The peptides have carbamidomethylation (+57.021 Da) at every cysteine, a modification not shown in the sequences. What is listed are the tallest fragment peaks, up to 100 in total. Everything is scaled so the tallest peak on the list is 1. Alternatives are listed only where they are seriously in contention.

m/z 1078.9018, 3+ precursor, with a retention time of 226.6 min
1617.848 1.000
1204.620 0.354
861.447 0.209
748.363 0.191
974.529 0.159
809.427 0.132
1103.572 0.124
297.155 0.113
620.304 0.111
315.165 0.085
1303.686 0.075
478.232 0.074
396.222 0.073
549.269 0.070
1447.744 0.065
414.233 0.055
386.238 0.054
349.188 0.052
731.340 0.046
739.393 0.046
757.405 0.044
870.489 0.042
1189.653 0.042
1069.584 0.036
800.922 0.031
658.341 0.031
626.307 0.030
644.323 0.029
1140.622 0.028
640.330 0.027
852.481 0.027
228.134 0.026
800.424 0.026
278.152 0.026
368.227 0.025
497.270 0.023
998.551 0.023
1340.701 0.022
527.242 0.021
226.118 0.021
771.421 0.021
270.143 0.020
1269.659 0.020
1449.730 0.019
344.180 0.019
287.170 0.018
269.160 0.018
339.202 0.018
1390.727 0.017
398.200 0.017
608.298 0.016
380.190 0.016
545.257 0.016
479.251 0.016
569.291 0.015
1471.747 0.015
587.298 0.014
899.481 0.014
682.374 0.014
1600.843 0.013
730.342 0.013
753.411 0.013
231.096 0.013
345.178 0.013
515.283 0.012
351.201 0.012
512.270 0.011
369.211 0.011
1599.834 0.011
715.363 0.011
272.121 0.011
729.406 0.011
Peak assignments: 228.134 [int. VAG], 272.121 [int. AAE], 278.152 [y(2)], 344.180 [int. TEL], 349.188 [y(3)], 478.232 [y(4)], 479.251 [y(9)-NH3^2], 549.269 [y(5)], 620.304 [y(6)], 731.340 [y(7)-NH3], 748.363 [y(7)], 861.447 [y(8)], 974.529 [y(9)], 1103.572 [y(10)], 1204.620 [y(11)], 1303.686 [y(12)]
Assignment: TPEFKQQLAAFSKRVAGAVTELIQAAEAMK via the M+1 peak [less likely, 35%] or TPEFKQ[+0.9840]QLAAFSKRVAGAVTELIQAAEAMK [less likely, 25%] or TPEFKQQ[+0.9840]LAAFSKRVAGAVTELIQAAEAMK [less likely, 25%]
Source protein: Talin-2 (TLN2, Q9Y4G6) | Protein positions: 2263-2292 | Taxon: Homo sapiens

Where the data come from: The analysed material came from Homo sapiens. Recorded for this sample: material: peripheral blood mononuclear cell nuclear extract; treatment: none (nuclear proteome); extract: nuclear extract, FASP digest; method: label-free, SAX fractionation; fraction: SAX pH 6. Fragmentation was done with HCD.